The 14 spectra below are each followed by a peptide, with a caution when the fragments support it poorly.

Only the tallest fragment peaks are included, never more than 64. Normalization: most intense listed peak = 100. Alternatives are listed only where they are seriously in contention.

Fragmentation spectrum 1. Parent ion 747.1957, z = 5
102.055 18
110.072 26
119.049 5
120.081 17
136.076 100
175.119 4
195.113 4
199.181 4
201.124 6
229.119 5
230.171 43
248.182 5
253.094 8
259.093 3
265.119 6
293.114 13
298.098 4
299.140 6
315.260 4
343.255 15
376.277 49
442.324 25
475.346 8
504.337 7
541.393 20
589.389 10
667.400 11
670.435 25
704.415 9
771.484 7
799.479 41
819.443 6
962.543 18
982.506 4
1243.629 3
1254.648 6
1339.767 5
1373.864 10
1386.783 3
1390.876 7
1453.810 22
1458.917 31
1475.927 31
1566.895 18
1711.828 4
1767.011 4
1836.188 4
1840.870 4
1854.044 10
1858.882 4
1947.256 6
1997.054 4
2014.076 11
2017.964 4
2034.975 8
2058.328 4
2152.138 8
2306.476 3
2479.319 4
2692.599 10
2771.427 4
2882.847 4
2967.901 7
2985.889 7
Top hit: [TMT6plex]-LVVEEYYEVLDHC[Carbamidomethyl]SSILNK[TMT6plex]YDDNVK[TMT6plex]
Certainty: confident, 99%
Alternative assignments: none
What each peak is: immonium Y = 136.076 | y_1 = 376.277 | intact tag = 230.171 | b_5 = 799.479 | immonium H = 110.072 | b_4 = 670.435 | b_2 = 442.324 | y_8 = 1453.810 | b_3 = 541.393 | immonium E = 102.055 | b_6 = 962.543 | y_9 = 1566.895 | b_1 = 343.255 | internal-EY = 293.114 | y_13 = 2014.076 | y_3 = 589.389 | y_12 = 1854.044 | y_4 = 704.415 | y_2 = 475.346 | b_15-H2O = 2034.975 | internal-DH = 253.094 | a_5 = 771.484 | internal-EY-CO = 265.119 | y_5 = 819.443 | internal-SI = 201.124 | b_8 = 1254.648 | y_7 = 1339.767 | internal-VE = 229.119 | a_1 = 315.260 | y_11 = 1767.011 | internal-HC[Carbamidomethyl] = 298.098 | y_13-NH3 = 1997.054 | y_6 = 982.506 | internal-EE = 259.093

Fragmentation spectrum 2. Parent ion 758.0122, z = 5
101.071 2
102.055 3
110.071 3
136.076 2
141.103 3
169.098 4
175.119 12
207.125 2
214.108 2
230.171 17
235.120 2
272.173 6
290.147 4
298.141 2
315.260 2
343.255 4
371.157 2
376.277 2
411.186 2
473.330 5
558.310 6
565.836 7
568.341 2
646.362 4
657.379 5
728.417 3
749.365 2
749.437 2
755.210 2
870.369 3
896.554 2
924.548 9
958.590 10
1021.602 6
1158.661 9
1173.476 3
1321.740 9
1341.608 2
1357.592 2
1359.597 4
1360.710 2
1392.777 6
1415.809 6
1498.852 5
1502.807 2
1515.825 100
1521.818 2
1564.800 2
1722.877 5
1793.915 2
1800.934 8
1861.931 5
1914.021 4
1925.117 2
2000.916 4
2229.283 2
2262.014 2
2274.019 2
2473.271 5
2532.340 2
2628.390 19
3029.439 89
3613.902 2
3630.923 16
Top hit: [TMT6plex]-LRPEAQPHPSAGPK[TMT6plex]PAESK[TMT6plex]QYFEQYSR
Certainty: probable, 90%
Alternative assignments: none
What each peak is: y_19 = 2628.390 | intact tag = 230.171 | y_1 = 175.119 | b_8 = 1158.661 | b_6 = 924.548 | b_7 = 1021.602 | y_13 = 1861.931 | b_1 = 343.255 | immonium E = 102.055 | immonium H = 110.071 | a_1 = 315.260 | immonium Q = 101.071 | a_6 = 896.554 | b_14 = 1925.117 | immonium Y = 136.076 | y_10 = 1564.800

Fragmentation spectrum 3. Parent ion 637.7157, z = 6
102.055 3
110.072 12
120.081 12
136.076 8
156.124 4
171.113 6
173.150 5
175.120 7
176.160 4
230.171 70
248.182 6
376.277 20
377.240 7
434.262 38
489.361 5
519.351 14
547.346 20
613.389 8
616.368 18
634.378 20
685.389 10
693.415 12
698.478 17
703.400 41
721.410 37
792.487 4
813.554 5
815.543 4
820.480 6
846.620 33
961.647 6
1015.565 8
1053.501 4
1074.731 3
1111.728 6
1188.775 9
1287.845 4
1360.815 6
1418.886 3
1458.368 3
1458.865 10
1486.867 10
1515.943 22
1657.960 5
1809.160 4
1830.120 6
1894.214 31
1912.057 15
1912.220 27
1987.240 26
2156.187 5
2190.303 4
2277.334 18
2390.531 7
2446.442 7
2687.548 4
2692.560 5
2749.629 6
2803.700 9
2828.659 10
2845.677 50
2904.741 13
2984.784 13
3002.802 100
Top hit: [TMT6plex]-FGISSVPTK[TMT6plex]GLSSDNK[TMT6plex]PMVNLDK[TMT6plex]LK[TMT6plex]
Certainty: confident, 99%
Alternative assignments: none
What each peak is: intact tag = 230.171 | b_5-H2O = 703.400 | b_2 = 434.262 | b_5 = 721.410 | y_3 = 846.620 | y_11 = 1987.240 | y_9 = 1515.943 | b_3 = 547.346 | y_1 = 376.277 | b_4 = 634.378 | b_4-H2O = 616.368 | a_3 = 519.351 | y_18 = 2904.741 | y_19-NH3 = 2984.784 | immonium F = 120.081 | a_5 = 693.415 | y_6 = 1188.775 | y_17 = 2803.700 | internal-PTK[TMT6plex]G = 613.389 | y_16 = 2446.442 | b_1 = 377.240 | y_4 = 961.647 | b_6 = 820.480 | internal-GI = 171.113 | y_2 = 489.361 | b_23-H2O²⁺ = 1657.960 | a_6 = 792.487 | y_7 = 1287.845 | y_5 = 1074.731 | y_8 = 1418.886

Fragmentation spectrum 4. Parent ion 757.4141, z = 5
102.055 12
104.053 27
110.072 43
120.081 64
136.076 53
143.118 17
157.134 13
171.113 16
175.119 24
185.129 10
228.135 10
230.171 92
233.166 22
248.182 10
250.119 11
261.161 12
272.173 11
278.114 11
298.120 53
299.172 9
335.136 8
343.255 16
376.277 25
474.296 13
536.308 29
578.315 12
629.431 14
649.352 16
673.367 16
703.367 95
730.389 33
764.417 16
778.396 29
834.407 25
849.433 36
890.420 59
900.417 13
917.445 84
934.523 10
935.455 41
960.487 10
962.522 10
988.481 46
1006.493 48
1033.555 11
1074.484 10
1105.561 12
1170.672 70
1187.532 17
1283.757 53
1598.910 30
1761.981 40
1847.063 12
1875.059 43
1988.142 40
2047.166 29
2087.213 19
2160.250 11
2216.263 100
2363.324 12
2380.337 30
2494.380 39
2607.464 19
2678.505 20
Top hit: [TMT6plex]-LMNDMTAVALNYGIYK[TMT6plex]QDLPSLDEK[TMT6plex]PR
Certainty: confident, 99%
Alternative assignments: none
What each peak is: b_4 = 703.367 | intact tag = 230.171 | b_6-H2O = 917.445 | y_8 = 1170.672 | y_9 = 1283.757 | immonium Y = 136.076 | b_7 = 1006.493 | b_7-H2O = 988.481 | b_6 = 935.455 | y_17 = 2494.380 | y_16 = 2380.337 | y_13 = 2047.166 | immonium M = 104.053 | b_5 = 834.407 | y_1 = 175.119 | y_19 = 2678.505 | y_18 = 2607.464 | internal-AV-CO = 143.118 | b_1 = 343.255 | internal-YK[TMT6plex]QD = 764.417 | internal-AV = 171.113 | y_3 = 629.431 | internal-AL-CO = 157.134 | b_2 = 474.296 | immonium E = 102.055 | y_16-NH3 = 2363.324 | b_8 = 1105.561 | internal-NY = 278.114 | y_2 = 272.173 | y_14 = 2160.250 | internal-NY-CO = 250.119 | internal-LN = 228.135 | internal-AL = 185.129 | internal-ALN = 299.172 | internal-NYG = 335.136

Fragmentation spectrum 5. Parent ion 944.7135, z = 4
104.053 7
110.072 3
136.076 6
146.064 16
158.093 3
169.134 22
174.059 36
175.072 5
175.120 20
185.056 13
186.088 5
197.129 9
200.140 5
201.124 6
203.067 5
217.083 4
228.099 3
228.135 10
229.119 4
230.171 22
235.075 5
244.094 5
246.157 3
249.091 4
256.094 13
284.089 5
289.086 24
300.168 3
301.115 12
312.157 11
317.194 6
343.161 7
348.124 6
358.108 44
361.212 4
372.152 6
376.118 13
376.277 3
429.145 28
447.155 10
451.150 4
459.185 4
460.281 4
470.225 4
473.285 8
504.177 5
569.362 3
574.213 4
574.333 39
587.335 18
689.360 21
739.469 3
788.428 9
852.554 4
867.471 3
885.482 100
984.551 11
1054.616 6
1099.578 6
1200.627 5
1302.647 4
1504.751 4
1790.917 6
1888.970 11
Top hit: [Acetyl]-MDSAGQDINLNSPNK[TMT6plex]GLLSDSM[Oxidation]TDVPVDTGVAAR
Certainty: probable, 90%
Alternative assignments: none
What each peak is: y_9 = 885.482 | b_3-H2O = 358.108 | y_6 = 574.333 | b_1 = 174.059 | b_4-H2O = 429.145 | b_2 = 289.086 | intact tag = 230.171 | internal-VP-CO = 169.134 | y_7 = 689.360 | y_1 = 175.120 | a_1 = 146.064 | internal-DS-H2O = 185.056 | b_3 = 376.118 | internal-GQD = 301.115 | y_10 = 984.551 | internal-DVP = 312.157 | internal-IN = 228.135 | b_4 = 447.155 | internal-VP = 197.129 | y_8 = 788.428 | y_5 = 473.285 | internal-DIN = 343.161 | immonium M = 104.053 | internal-LS = 201.124 | a_3 = 348.124 | y_3 = 317.194 | internal-AGQD = 372.152 | y_11 = 1099.578 | internal-GQ = 186.088 | internal-DS-CO = 175.072 | internal-IN-CO = 200.140 | internal-QD = 244.094 | internal-SM[Oxidation] = 235.075 | b_5 = 504.177 | internal-DS = 203.067 | y_12 = 1200.627 | internal-PNK[TMT6plex]GLL = 852.554 | internal-TD = 217.083 | internal-PVDTG = 470.225 | internal-DSM[Oxidation]T = 451.150 | internal-M[Oxidation]T = 249.091 | internal-DI = 229.119 | y_3-NH3 = 300.168 | y_1-NH3 = 158.093 | y_2 = 246.157 | internal-PNK[TMT6plex]GL = 739.469 | internal-PNK[TMT6plex] = 569.362 | y_9-H2O = 867.471

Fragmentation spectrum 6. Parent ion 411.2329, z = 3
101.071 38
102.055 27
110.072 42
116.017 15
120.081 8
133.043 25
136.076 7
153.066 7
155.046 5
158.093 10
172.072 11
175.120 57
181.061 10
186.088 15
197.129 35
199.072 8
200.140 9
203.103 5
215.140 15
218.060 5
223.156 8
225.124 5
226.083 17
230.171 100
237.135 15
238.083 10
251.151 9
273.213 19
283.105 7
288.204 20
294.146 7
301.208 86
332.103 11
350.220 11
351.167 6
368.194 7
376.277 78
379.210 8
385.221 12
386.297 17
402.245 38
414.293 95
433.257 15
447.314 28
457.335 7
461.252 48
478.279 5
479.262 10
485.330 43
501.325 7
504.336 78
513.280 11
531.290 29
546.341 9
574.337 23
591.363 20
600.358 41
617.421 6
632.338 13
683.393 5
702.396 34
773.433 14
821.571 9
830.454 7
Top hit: [TMT6plex]-ALADTENLR
Certainty: confident, 99%
Alternative assignments: none
What each peak is: intact tag = 230.171 | b_2 = 414.293 | b_1 = 301.208 | y_1 = 175.120 | b_3 = 485.330 | b_4 = 600.358 | y_3 = 402.245 | y_4 = 531.290 | immonium E = 102.055 | y_2 = 288.204 | a_1 = 273.213 | a_2 = 386.297 | y_5 = 632.338 | y_3-NH3 = 385.221 | y_4-H2O = 513.280 | y_1-NH3 = 158.093 | b_6 = 830.454 | a_3 = 457.335 | b_5-H2O = 683.393

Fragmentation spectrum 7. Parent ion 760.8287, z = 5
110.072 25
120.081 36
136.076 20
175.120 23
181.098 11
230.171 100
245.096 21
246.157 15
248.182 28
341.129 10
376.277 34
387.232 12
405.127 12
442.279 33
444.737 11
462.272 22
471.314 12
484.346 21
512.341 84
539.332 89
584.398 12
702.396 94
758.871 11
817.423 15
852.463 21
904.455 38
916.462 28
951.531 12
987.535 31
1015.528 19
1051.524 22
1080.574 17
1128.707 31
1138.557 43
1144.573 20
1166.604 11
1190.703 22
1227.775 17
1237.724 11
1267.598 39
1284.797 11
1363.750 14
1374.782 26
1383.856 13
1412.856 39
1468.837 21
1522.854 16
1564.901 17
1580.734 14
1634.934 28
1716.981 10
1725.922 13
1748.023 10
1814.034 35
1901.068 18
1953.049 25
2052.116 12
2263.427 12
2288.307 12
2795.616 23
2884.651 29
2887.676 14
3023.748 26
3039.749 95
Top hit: [TMT6plex]-K[TMT6plex]IGELEVGQMENISPGQIIDEPIRPVNIPR
Certainty: probable, 90%
Alternative assignments: none
What each peak is: intact tag = 230.171 | b_9 = 1412.856 | y_16 = 1814.034 | b_6 = 1128.707 | y_1 = 175.120 | y_10 = 1190.703 | y_17 = 1901.068 | b_7 = 1227.775 | b_8 = 1284.797 | y_15 = 1716.981

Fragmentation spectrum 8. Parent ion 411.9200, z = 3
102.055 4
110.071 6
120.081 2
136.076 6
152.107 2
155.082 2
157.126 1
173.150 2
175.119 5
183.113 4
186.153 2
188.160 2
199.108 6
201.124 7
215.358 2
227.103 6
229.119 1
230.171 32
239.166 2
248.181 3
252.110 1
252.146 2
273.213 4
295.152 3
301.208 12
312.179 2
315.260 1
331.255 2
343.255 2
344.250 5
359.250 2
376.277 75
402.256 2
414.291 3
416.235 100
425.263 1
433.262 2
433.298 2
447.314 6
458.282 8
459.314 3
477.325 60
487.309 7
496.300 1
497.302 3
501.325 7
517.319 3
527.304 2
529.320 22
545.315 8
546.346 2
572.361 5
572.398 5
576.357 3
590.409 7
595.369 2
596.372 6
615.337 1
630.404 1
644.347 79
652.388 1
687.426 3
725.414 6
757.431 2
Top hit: [TMT6plex]-ADIDLTK[TMT6plex]
Certainty: possible, 50%
Alternative assignments: [TMT6plex]-ADLDITK[TMT6plex], possible, 50%
The sequence fits with Ile and with Leu.
What each peak is (top candidate): b_2 = 416.235 | b_4 = 644.347 | y_1 = 376.277 | y_2 = 477.325 | intact tag = 230.171 | b_3 = 529.320 | b_1 = 301.208 | y_3 = 590.409 | a_3 = 501.325 | internal-DI-CO = 201.124 | y_3-H2O = 572.398 | a_1 = 273.213 | y_2-H2O = 459.314 | y_4-H2O = 687.426 | b_5 = 757.431 | y_2²⁺ = 239.166 | y_1-NH3 = 359.250 | internal-DI = 229.119

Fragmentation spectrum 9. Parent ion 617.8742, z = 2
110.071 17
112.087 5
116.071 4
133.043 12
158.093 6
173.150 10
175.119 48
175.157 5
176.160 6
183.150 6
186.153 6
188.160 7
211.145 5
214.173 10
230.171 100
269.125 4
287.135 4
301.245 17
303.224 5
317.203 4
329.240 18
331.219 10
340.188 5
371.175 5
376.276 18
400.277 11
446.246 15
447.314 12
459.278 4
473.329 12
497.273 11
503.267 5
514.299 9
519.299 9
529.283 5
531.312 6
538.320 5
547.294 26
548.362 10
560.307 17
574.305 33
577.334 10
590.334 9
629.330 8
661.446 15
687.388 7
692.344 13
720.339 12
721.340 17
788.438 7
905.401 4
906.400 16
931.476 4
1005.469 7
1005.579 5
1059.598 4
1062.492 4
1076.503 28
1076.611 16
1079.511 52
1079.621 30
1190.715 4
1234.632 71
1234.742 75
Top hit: [TMT6plex]-TQDLTAK[TMT6plex]
Certainty: probable, 90%
Alternative assignments: none
What each peak is: intact tag = 230.171 | parent = 1234.742 | b_3 = 574.305 | y_1 = 376.276 | y_4 = 661.446 | y_2 = 447.314 | y_3 = 548.362 | b_1 = 331.219 | b_4 = 687.388 | b_5 = 788.438 | a_1 = 303.224 | b_2 = 459.278

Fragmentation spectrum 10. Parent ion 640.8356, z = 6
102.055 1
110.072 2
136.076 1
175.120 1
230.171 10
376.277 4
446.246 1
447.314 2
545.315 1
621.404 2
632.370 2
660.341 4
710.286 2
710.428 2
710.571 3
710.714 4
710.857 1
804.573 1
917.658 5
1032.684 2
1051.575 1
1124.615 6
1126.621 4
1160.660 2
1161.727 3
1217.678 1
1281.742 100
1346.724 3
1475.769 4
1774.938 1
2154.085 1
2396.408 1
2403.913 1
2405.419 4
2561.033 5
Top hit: [TMT6plex]-SLK[TMT6plex]EEDGEEIVTYDHLC[Carbamidomethyl]K[TMT6plex]NC[Carbamidomethyl]HHVIAR
Certainty: possible, 60%
Alternative assignments: none
What each peak is: intact tag = 230.171 | b_9 = 1475.769 | b_8 = 1346.724 | immonium H = 110.072 | b_6 = 1160.660 | immonium E = 102.055 | immonium Y = 136.076 | b_7 = 1217.678 | y_1 = 175.120

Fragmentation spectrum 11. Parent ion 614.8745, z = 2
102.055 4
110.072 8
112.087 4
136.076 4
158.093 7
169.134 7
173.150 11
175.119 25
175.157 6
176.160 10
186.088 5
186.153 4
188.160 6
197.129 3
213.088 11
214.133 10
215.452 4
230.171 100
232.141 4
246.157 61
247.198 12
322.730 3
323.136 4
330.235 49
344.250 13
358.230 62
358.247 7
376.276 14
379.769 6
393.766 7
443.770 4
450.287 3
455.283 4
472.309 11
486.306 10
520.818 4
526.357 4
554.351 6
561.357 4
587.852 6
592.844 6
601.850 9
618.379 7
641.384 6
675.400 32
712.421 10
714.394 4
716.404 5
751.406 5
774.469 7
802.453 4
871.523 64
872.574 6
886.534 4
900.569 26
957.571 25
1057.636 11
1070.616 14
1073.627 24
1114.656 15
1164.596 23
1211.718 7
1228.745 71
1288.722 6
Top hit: [TMT6plex]-QPVGGGQK[TMT6plex]
Certainty: confident, 99%
Alternative assignments: none
What each peak is: intact tag = 230.171 | parent = 1228.745 | y_7 = 871.523 | b_1 = 358.230 | a_1 = 330.235 | y_5 = 675.400 | y_1 = 376.276 | y_6 = 774.469 | y_4 = 618.379 | b_3 = 554.351 | y_3 = 561.357 | b_2 = 455.283 | a_3 = 526.357

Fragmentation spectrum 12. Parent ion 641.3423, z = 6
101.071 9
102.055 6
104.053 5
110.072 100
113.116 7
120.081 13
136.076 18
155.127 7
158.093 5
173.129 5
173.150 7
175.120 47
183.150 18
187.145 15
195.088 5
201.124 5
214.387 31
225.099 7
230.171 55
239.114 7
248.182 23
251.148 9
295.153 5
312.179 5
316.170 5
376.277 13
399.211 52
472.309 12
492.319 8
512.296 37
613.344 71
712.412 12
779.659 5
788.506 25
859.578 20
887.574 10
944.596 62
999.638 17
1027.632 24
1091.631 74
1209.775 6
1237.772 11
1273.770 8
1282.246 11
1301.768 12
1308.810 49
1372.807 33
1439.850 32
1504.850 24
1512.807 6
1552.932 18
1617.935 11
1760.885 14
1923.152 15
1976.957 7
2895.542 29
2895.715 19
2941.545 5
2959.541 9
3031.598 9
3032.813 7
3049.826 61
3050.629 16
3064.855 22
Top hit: [TMT6plex]-SK[TMT6plex]NVGM[Oxidation]PIAMLLHTDGAHERPGGDATVTISHR
Certainty: probable, 90%
Alternative assignments: none
What each peak is: immonium H = 110.072 | b_6 = 1091.631 | y_5 = 613.344 | b_5 = 944.596 | intact tag = 230.171 | y_3 = 399.211 | b_9-CH4SO = 1308.810 | y_1 = 175.120 | y_4 = 512.296 | b_9 = 1372.807 | b_10-CH4SO = 1439.850 | b_24-CH4SO = 2895.542 | b_3 = 788.506 | b_6-CH4SO = 1027.632 | a_4 = 859.578 | b_11-CH4SO = 1552.932 | y_17 = 1760.885 | b_8 = 1301.768 | internal-K[TMT6plex]N = 472.309 | y_6 = 712.412 | b_8-CH4SO = 1237.772 | b_4 = 887.574 | b_24 = 2959.541 | a_8 = 1273.770 | internal-HT = 239.114 | y_19 = 1976.957 | internal-SH = 225.099 | immonium E = 102.055 | internal-IAM = 316.170 | b_24-H2O = 2941.545 | internal-TV-CO = 173.129 | immonium M = 104.053 | y_2 = 312.179 | y_1-NH3 = 158.093 | y_2-NH3 = 295.153 | internal-TV = 201.124

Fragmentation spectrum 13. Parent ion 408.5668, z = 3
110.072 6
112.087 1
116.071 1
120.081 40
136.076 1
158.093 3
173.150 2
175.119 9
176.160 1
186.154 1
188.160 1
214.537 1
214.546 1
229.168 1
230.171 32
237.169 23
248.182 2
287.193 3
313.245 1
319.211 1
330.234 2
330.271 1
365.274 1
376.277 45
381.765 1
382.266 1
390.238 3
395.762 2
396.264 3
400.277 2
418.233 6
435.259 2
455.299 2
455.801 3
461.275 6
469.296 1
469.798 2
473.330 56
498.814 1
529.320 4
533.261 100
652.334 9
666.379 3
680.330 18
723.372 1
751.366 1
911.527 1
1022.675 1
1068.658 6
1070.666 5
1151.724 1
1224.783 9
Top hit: [TMT6plex]-GMDFAPK[TMT6plex]
Certainty: confident, 99%
Alternative assignments: none
What each peak is: b_3 = 533.261 | y_2 = 473.330 | y_1 = 376.277 | immonium F = 120.081 | intact tag = 230.171 | y_2²⁺ = 237.169 | b_4 = 680.330 | a_4 = 652.334 | b_2 = 418.233 | b_1 = 287.193 | a_2 = 390.238 | a_5 = 723.372 | b_5 = 751.366

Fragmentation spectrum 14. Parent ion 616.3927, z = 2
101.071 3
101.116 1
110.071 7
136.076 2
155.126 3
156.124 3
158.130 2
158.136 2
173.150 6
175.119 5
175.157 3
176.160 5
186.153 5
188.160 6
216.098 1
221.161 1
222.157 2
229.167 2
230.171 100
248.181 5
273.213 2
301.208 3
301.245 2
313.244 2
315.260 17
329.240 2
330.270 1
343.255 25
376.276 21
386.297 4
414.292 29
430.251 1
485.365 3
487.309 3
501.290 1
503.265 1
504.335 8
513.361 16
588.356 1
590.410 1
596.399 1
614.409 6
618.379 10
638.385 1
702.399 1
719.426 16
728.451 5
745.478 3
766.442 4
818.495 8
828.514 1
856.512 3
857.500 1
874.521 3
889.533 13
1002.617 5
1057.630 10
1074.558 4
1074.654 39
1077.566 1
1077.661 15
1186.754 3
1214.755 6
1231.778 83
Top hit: [TMT6plex]-LAVTNQK[TMT6plex]
Certainty: confident, 99%
Alternative assignments: none
What each peak is: intact tag = 230.171 | parent = 1231.778 | b_2 = 414.292 | b_1 = 343.255 | y_1 = 376.276 | a_1 = 315.260 | y_4 = 719.426 | b_3 = 513.361 | y_6 = 889.533 | y_3 = 618.379 | y_5 = 818.495 | y_2 = 504.335 | b_4 = 614.409 | b_5 = 728.451 | a_2 = 386.297 | y_2-NH3 = 487.309 | a_3 = 485.365 | b_6 = 856.512 | immonium Q = 101.071 | y_4-NH3 = 702.399 | a_6 = 828.514 | b_4-H2O = 596.399

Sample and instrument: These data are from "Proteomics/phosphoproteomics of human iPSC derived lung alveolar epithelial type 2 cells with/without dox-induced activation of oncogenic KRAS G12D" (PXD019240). This one is from Homo sapiens. enzyme=trypsin. Recorded on Q Exactive HF-X. Note that fragments of known charge are reported as if singly charged.